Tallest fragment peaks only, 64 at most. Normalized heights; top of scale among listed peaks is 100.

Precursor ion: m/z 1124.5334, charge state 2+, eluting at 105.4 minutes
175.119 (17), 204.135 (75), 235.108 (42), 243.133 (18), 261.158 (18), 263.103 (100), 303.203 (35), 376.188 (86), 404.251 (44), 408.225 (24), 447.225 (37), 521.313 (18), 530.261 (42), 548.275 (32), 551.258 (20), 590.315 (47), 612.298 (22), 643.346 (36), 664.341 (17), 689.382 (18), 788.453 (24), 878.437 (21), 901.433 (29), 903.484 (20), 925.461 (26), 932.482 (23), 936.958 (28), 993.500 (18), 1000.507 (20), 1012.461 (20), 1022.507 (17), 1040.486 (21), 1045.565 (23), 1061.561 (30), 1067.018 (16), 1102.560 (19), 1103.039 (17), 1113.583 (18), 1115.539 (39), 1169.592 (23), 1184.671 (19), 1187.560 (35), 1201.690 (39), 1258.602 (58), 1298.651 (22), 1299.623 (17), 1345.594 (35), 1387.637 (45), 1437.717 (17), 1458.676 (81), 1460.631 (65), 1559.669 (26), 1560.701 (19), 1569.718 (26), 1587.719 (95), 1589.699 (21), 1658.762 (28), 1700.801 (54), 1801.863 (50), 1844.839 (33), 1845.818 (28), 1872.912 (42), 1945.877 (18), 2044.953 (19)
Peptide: DFIATLEAEAFDDVVGETVGK plus a sodium ion in place of a proton (+21.982 Da), site not determined - very likely
Protein's organism: Homo sapiens; Precursor neutral mass: 2247.052 Da
Fragment ions:
y2	204.135
a2	235.108
internal-LE	243.133
b2	263.103
y3	303.203
b3	376.188
y4	404.251
b4	447.225
b5-H2O	530.261
b5	548.275
y6	590.315
b6-H2O	643.346
y7	689.382
y8	788.453
y17^2	901.433
y9	903.484
y18^2	936.958
y19^2	993.500
y10	1040.486
y20^2	1067.018
prec-H2O^2	1115.539
y11	1187.560
y12	1258.602
b12	1345.594
y13	1387.637
y14	1458.676
b13	1460.631
y15-H2O	1569.718
y15	1587.719
b15	1658.762
y16	1700.801
y17	1801.863
b17	1844.839
y18	1872.912
b18	1945.877
b19	2044.953

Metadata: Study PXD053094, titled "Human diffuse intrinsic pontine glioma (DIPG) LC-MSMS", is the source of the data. Material from Homo sapiens was analysed. The study examines how H3.3K27M oncohistones drive CREB5/ID1 expression to sustain stem-like states in diffuse intrinsic pontine glioma cells, and how CREB5 cooperates with BRG1. Flag-tag immunoprecipitation coupled with mass spectrometry was used to identify interaction partners of a Flag-tagged bait, compared with an empty-vector control. Sample details: material: anti-Flag immunoprecipitate from whole-cell lysate; extract: Flag affinity pull-down, SDS-PAGE gel bands. The protease here was trypsin. The instrument was Q Exactive HF, and the fragmentation method was HCD.